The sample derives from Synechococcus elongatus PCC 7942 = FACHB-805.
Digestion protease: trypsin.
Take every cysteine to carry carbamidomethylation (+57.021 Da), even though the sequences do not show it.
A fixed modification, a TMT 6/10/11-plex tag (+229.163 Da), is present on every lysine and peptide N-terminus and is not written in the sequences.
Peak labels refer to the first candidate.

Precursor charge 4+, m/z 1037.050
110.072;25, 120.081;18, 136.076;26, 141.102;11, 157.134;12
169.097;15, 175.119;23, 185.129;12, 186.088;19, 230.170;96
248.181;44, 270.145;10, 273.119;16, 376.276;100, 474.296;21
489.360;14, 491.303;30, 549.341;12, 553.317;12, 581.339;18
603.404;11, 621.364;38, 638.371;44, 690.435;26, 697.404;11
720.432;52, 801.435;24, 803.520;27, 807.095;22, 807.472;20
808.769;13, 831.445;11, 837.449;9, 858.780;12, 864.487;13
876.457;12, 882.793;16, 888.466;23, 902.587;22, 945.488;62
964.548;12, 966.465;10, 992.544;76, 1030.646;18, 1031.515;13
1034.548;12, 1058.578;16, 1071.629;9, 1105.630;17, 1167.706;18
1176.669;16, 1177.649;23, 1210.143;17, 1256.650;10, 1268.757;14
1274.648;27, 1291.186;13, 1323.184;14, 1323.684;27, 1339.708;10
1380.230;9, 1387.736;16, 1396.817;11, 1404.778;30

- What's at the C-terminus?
  Lysine (K).

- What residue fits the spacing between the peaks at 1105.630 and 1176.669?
  A residue mass of 71.037, that of alanine (A), matches the observed gap of 71.039.

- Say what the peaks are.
  - y1, 376.276
- intact tag, 230.170
- b7, 992.544
- b4, 720.432
- b3, 621.364
- b11, 1404.778
- y5, 803.520
- y4, 690.435
- imm H, 110.072
- y6, 902.587
- b2, 474.296
- b5, 807.472
- internal GQ, 186.088
- imm F, 120.081
- y8, 1167.706
- y7, 1030.646
- b8, 1105.630
- b9, 1176.669
- internal SGQ, 273.119
- internal PA, 169.097
- y9, 1268.757
- y2, 489.360
- b6, 864.487
- internal IA-28, 157.134
- internal IA, 185.129
- a7, 964.548
- y17(2+), 1034.548
- internal PA-28, 141.102
- y10, 1396.817
- y3, 603.404
- internal PAT, 270.145

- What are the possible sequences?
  {"MLFVSGQIALDPATGTM(ox)VGGDDVEVQTHQVLSNLK": "high"}